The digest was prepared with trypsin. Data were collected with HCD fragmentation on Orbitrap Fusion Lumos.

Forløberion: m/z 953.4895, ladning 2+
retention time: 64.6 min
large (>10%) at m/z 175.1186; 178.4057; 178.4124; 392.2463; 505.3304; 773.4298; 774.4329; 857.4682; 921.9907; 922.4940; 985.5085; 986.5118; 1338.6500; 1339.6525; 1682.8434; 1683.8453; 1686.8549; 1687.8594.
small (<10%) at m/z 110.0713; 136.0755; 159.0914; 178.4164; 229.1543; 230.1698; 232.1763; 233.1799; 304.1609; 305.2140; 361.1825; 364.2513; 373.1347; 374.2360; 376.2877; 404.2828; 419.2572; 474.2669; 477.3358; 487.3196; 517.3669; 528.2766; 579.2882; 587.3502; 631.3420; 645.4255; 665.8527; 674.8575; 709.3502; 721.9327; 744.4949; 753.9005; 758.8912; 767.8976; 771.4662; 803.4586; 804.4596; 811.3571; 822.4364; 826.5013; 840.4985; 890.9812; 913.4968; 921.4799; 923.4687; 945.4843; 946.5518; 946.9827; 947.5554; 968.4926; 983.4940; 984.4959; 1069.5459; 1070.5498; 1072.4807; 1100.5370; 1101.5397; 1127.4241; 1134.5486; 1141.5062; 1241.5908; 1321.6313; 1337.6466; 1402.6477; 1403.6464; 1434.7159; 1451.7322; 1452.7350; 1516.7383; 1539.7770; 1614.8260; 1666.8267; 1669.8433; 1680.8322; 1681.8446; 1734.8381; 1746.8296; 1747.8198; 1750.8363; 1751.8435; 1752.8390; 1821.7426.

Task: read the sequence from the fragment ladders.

The 2+ precursor at m/z 953.4895 corresponds to a neutral mass of 1904.964 Da.

y ions, from the C-terminus, starting at water plus a proton (19.018):
y1 175.1186: +156.1008 = R
y2 304.1609: +129.0423 = E
y3 361.1825: +57.0216 = G
y4 474.2669: +113.0844 = L/I
y5 587.3502: +113.0833 = L/I
y6 773.4298: +186.0796 = W
y8 985.5085: +212.0787 = tentatively D + P, order unknown
y9 1100.5370: +115.0285 = D
The gap from the last y ion to the whole peptide (MH+) is 805.43, which corresponds to a stretch that the mass alone does not identify

b series, reading in from the N-terminus, initial value a proton (1.007):
b1 392.2463: +391.2390 = S with the terminal +304.21
b2 505.3304: +113.0841 = L/I

Joining the ladders at b 505.3304 and y 1100.5370: 301.11 = tentatively D + W, order unknown

Sequence with mass gaps: [TMTpro]-SL[301.11 Da]D[212.0787 Da]WLLGER. Any L could be I.

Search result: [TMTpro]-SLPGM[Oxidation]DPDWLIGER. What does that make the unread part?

PGM[Oxidation] accounts for the 301.11 gap (calc. 301.110).
PD accounts for the 212.0787 gap (calc. 212.080).
Total: 1904.963 Da calculated, 1904.964 Da from the precursor.

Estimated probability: 90%
Other possibilities: [TMTpro]-SLP[Oxidation]GMDPDWLIGER - 10%
Fragment annotation (best match): {"159.09": "imm W", "175.12": "y1+", "304.16": "y2+", "305.21": "whole tag", "361.18": "y3+", "364.25": "a1+", "392.25": "b1+", "474.27": "y4+", "477.34": "a2+", "487.32": "b2-H2O+", "505.33": "b2+", "587.35": "y5+", "773.43": "y6+", "857.47": "b6-CH4SO+", "985.51": "y8+", "1069.55": "b8-CH4SO+", "1100.54": "y9+", "1101.54": "y9+ iso1", "1337.65": "y12-CH4SO+"}